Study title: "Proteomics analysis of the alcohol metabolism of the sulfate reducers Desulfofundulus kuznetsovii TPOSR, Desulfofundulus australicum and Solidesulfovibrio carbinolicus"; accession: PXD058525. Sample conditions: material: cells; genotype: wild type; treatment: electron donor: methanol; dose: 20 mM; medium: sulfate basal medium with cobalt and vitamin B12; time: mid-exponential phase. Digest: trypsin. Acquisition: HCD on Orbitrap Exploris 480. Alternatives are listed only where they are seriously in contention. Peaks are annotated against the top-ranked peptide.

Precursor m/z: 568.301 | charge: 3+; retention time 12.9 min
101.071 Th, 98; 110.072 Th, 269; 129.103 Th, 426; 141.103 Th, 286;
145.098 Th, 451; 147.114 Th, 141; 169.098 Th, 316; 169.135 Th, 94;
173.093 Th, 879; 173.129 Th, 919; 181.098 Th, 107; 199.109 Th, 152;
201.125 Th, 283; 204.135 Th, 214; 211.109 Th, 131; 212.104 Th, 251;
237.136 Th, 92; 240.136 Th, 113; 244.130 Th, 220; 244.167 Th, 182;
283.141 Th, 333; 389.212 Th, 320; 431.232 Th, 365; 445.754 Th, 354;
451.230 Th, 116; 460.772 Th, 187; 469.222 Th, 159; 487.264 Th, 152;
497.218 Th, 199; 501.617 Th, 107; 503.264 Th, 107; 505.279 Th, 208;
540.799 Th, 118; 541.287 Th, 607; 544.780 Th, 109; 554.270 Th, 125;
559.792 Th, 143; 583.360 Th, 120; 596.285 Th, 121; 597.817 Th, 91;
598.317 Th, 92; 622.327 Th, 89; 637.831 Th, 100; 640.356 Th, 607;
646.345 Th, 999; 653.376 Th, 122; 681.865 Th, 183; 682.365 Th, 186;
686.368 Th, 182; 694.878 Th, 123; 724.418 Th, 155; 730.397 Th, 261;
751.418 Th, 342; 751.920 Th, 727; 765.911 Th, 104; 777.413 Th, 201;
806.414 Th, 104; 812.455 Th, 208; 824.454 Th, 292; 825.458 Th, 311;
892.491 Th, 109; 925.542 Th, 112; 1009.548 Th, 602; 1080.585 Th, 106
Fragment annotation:
147.114 y1 +K
204.135 y2 +G
825.458 y8
1009.548 y10 +PS
505.279 y10 2+
1080.585 y11 +A
540.799 y11 2+
597.817 y12 2+ +N
646.345 y13 2+ +P
681.865 y14 2+ +A
730.397 y15 2+ +P
487.264 y15 3+
765.911 y16 2+ +A
173.093 b2 +TA
244.130 b3 +A
129.103 y1-H2O
637.831 y13-NH3 2+
145.098 a2
240.136 int(AAP)
283.141 int(APN)
451.230 int(PAPNA)
598.317 y12 2+ iso1
682.365 y14 2+ iso1
Proposed sequence: TAAPAPNAPSPVRPGDGK [0.90]
Calculated mass: 1701.8798 Da | Bonds covered: 10 of 17 | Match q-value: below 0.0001 | Residues the ladder does not order: T1-A2, P9-S10, P11-D16
Likely co-fragmented peptide: MDLHVTAHGR/2 at m/z 568.79, with b4 497.218, y5 541.287, b5 596.285, y6 640.356, y7 777.413